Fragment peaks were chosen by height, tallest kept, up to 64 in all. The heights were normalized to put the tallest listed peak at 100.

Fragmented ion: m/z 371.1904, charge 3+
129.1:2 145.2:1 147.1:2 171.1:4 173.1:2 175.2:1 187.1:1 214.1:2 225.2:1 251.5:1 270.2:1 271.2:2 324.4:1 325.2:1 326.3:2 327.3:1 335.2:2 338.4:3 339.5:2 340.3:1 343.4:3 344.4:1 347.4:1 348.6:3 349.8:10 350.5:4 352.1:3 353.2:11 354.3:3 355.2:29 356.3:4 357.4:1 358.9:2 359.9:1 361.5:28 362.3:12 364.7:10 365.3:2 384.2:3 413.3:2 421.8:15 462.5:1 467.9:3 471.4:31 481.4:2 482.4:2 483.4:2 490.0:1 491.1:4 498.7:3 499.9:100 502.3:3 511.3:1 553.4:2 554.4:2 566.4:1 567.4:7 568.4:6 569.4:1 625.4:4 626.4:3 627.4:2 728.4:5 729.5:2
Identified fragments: 355.2 -> y3, 502.3 -> y4, 728.4 -> y6, 364.7 -> y6++, 421.8 -> y7++, 471.4 -> y8++, 499.9 -> y9++, 171.1 -> b2, 384.2 -> b4, 356.3 -> y3 isotope, 729.5 -> y6 isotope
Rank 1: LGVNPEM(ox)AHK
Probability: 99%
Also possible: none in contention
Elemental formula: C47H78N14O15S; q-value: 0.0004; Organism: Clostridioides difficile

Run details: In terms of species, the sample is from Clostridioides difficile 630. The sample: strain: 630Δerm; material: cells; extract: cytosolic protein fraction; medium: brain heart infusion (BHI) complex medium; time: early stationary phase; internal standard: 15N-labelled cells grown on 15N-CDCM. Proteolysis: trypsin. Acquired on LTQ Orbitrap Velos with CID. Fragments were measured at unit resolution, so match them within 0.5 m/z.